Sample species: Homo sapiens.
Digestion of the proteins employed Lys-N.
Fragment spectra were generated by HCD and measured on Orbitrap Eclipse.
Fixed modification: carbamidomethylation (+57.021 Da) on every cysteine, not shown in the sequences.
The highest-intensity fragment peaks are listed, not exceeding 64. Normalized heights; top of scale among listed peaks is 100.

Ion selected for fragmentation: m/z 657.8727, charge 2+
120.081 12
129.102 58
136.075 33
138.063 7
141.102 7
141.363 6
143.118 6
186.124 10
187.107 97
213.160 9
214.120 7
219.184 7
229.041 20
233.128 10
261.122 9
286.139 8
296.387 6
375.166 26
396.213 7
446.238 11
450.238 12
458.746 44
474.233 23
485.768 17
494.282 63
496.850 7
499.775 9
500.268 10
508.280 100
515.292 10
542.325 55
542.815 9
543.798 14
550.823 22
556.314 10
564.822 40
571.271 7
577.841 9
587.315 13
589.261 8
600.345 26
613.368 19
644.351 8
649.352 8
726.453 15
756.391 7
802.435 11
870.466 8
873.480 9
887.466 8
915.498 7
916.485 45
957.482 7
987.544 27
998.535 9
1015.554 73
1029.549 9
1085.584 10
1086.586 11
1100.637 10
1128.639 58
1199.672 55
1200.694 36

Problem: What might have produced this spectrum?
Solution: KKGLDPYNVLAP
Confidence: near certain, 99%

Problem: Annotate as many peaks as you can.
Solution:
m/z 136.075: imm(Y)
m/z 186.124: int(KG)
m/z 187.107: y2
m/z 213.160: int(VL)
m/z 214.120: int(NV)
m/z 233.128: int(PY-CO)
m/z 261.122: int(PY)
m/z 286.139: int(GLD)
m/z 375.166: int(PYN)
m/z 450.238: b8-NH3^2
m/z 458.746: b8^2
m/z 474.233: int(PYNV)
m/z 508.280: b9^2
m/z 542.325: b5
m/z 556.314: b10-NH3^2
m/z 564.822: b10^2
m/z 587.315: int(PYNVL)
m/z 600.345: b11^2
m/z 756.391: y7-NH3
m/z 802.435: b7
m/z 916.485: b8
m/z 998.535: b9-NH3
m/z 1015.554: b9
m/z 1100.637: a10
m/z 1128.639: b10
m/z 1199.672: b11

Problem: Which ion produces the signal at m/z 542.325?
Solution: m/z 542.325 is identified as b5, representing the first 5 residues (KKGLD), charge 1+.

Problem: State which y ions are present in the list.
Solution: y2.